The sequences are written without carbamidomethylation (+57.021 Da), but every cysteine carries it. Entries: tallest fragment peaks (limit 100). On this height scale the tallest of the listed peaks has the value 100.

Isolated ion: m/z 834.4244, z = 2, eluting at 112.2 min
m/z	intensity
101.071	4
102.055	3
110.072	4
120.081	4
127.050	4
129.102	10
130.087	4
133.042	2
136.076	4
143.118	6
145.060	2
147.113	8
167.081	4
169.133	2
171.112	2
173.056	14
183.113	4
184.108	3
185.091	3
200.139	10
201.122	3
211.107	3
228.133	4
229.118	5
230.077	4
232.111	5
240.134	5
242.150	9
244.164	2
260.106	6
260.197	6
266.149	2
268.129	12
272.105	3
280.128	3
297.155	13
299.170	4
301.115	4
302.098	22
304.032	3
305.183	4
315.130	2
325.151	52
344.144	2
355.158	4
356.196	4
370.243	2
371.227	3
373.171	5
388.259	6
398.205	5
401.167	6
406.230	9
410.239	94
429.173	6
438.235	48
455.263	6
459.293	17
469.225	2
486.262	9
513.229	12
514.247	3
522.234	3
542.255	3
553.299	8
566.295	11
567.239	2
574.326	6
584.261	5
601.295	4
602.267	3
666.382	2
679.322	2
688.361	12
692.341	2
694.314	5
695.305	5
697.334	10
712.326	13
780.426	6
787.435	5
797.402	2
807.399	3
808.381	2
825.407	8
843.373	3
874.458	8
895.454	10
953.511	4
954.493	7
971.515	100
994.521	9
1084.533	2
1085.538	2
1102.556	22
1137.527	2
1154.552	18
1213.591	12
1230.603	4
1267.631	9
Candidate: [Gln->pyro-Glu]-QVGGIQMPSVNDAQIK
Chance of being right: 0.99
Calculated mass: 1666.8349 Da
Precursor error: -0.4 ppm
Share of listed intensity explained: 68%
Residues whose order the peaks leave open: Q1-V2
Peak annotations: 971.52 -> y9; 410.24 -> a5; 325.15 -> b4; 438.24 -> b5; 1102.56 -> y10; 459.29 -> y4; 297.16 -> a4; 688.36 -> y6; 1213.59 -> y11-NH3; 513.23 -> internal PSVND; 268.13 -> b3; 566.30 -> b6; 697.33 -> b7; 129.10 -> y1-H2O; 242.15 -> internal IQ; 486.26 -> y9^2+; 147.11 -> y1; 874.46 -> y8; 954.49 -> y9-NH3; 429.17 -> internal NDAQ; 143.12 -> internal GI-CO; 260.11 -> internal QM; 574.33 -> y5; 260.20 -> y2; 388.26 -> y3; 787.44 -> y7; 240.13 -> a3; 232.11 -> internal QM-CO; 398.21 -> internal PSVN; 953.51 -> y9-H2O; 228.13 -> internal GGI; 299.17 -> internal GIQ; 301.12 -> internal NDA; 167.08 -> internal PS-H2O; 1230.60 -> y11; 183.11 -> a2; 230.08 -> internal ND; 130.09 -> y1-NH3; 101.07 -> imm. Q; 371.23 -> y3-NH3; 211.11 -> b2; 185.09 -> internal PS; 370.24 -> y3-H2O; 679.32 -> b7-H2O; 315.13 -> internal DAQ; 1085.54 -> y10-NH3; 1084.53 -> y10-H2O; 171.11 -> internal GI

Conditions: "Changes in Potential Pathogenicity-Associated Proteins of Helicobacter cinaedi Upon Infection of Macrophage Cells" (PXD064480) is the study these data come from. Sample source (organism): Helicobacter cinaedi CCUG 18818 = ATCC BAA-847. The sample: strain: ATCC BAA-847. Digestion: trypsin. Acquisition instrument: Q Exactive HF.